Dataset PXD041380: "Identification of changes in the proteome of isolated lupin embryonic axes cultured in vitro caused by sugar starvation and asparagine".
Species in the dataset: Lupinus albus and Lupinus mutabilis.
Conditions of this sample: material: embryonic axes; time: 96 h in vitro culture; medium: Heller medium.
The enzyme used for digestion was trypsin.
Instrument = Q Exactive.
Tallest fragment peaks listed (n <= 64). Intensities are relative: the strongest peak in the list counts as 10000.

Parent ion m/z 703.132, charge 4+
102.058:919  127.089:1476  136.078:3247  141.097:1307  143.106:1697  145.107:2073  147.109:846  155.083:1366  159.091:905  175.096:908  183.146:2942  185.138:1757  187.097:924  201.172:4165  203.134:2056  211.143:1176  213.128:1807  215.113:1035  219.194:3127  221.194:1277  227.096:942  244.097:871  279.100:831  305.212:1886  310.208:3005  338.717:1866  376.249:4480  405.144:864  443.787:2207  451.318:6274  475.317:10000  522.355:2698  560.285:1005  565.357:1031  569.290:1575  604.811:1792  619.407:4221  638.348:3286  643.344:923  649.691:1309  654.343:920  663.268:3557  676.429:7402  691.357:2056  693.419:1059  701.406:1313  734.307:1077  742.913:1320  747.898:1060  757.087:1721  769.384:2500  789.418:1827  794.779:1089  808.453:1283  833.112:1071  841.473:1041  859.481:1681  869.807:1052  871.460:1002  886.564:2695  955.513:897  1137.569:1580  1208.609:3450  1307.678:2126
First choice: [iTRAQ8plex]-AVPEGTYDAVIVDSSDPIGPAK[iTRAQ8plex]
Estimated confidence: confident, 99%
Not ruled out: none
Bond coverage: 12 of 21; Order taken from the database: P3-E4, G5-T6, Y7-D8, I11-D16, P17-I18
What each peak is: 451.318 is y1, 522.355 is y2, 619.407 is y3, 310.208 is y3^2, 676.429 is y4, 338.717 is y4^2, 886.564 is y6, 443.787 is y6^2, 376.249 is b1, 475.317 is b2, 701.406 is b4, 859.481 is b6, 1137.569 is b8, 1208.609 is b9, 1307.678 is b10, 742.913 is y12-18^2, 841.473 is b6-18, 211.143 is PI internal, 305.212 is cleaved tag